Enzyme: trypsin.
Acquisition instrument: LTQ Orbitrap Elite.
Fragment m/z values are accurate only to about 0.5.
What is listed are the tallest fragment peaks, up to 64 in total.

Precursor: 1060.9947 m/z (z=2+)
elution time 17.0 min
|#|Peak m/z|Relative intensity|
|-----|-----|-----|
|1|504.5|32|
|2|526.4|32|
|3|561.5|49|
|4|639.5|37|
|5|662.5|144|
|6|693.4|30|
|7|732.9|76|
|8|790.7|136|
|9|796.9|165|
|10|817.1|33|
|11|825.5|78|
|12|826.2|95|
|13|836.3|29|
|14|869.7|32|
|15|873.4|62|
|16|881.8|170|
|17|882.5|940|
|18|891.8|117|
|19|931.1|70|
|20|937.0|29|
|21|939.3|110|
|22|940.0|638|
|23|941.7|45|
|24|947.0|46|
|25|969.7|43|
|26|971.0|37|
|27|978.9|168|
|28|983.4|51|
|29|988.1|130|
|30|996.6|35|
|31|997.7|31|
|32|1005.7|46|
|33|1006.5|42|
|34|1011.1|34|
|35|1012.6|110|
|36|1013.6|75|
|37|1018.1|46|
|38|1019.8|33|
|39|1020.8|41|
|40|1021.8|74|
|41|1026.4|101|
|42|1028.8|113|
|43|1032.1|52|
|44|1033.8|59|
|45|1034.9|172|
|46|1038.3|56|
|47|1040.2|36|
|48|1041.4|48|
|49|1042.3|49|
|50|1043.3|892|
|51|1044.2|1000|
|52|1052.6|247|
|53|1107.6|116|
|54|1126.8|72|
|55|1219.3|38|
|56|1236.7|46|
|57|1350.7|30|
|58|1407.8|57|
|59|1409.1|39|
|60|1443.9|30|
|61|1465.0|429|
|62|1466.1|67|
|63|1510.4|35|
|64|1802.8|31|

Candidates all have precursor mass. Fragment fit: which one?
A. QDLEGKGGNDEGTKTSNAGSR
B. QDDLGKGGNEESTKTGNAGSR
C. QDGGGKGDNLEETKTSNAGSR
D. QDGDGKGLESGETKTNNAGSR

B. How many b and y ions match? 7 for A, 18 for B, 5 for C and 6 for D.

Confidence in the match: confident
Labelled peaks: 1465.0 (y15), 978.9 (y10), 796.9 (y16 2+), 662.5 (y7), 790.7 (y8), 988.1 (y20-H2O 2+), 891.8 (y9), 1107.6 (y11), 1126.8 (b11-NH3), 1466.1 (y15 iso1), 1407.8 (y14), 561.5 (y6), 1236.7 (y12), 639.5 (b6-H2O), 996.6 (b10-H2O), 504.5 (y5)